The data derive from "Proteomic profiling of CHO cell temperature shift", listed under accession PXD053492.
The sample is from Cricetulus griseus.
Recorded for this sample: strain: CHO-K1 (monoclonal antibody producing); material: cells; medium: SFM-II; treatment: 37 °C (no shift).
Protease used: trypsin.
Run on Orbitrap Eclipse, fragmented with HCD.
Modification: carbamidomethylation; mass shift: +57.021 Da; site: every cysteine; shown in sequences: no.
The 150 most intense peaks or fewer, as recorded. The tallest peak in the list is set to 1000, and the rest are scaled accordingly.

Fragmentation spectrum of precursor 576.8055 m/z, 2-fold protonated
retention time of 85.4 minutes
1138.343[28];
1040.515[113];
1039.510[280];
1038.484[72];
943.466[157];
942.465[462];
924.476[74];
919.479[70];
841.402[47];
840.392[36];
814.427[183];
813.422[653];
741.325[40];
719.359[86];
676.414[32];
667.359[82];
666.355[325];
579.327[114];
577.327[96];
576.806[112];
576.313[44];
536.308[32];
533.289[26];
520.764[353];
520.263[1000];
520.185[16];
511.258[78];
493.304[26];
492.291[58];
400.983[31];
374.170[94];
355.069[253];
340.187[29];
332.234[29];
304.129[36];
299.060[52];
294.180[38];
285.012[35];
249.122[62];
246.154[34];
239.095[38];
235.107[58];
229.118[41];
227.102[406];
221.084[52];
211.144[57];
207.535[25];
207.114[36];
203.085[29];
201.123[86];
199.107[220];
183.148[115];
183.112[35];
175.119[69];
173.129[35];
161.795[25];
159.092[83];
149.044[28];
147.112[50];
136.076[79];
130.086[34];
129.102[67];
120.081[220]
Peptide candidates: {"IPEFSSFVAR": 0.99}
Modified residues: none
Chemical formula: C54H81N13O15
Intensity explained: 73%
Bonds covered: 8 of 9
Source protein: Aspartate--tRNA ligase, mitochondrial (Dars2, G3GZL2)
Organism: Cricetulus griseus
Precursor neutral mass: 1151.596 Da
Fragment annotation: [(175.119, "y(1)"), (246.154, "y(2)"), (492.291, "y(4)"), (579.327, "y(5)"), (666.355, "y(6)"), (813.422, "y(7)"), (942.465, "y(8)"), (1039.510, "y(9)"), (520.263, "y(9)(2+)"), (211.144, "b(2)"), (340.187, "b(3)"), (511.258, "y(9)-H2O(2+)"), (183.148, "a(2)"), (576.806, "precursor(2+)"), (199.107, "internal PE-CO"), (207.114, "internal FS-CO"), (227.102, "internal PE"), (235.107, "internal FS"), (374.170, "internal PEF"), (120.081, "immonium F"), (520.764, "y(9)(2+) iso1"), (667.359, "y(6) iso1"), (814.427, "y(7) iso1"), (943.466, "y(8) iso1"), (1040.515, "y(9) iso1")]